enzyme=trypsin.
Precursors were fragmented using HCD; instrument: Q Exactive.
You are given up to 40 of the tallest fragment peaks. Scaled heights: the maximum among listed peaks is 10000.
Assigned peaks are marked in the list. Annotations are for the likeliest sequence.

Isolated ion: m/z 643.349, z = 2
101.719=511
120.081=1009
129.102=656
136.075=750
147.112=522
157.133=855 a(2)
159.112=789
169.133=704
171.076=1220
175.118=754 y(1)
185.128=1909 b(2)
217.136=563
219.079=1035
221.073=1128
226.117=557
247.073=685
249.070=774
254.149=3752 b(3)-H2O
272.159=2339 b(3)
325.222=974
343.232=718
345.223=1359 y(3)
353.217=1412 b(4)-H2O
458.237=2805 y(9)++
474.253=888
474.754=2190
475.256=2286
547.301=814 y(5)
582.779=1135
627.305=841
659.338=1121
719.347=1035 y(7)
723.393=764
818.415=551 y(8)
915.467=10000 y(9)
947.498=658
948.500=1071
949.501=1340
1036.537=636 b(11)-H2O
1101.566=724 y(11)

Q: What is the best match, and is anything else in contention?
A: IASVPVGDAMLGR
Confidence in the match: high

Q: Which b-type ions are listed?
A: b2 and b3.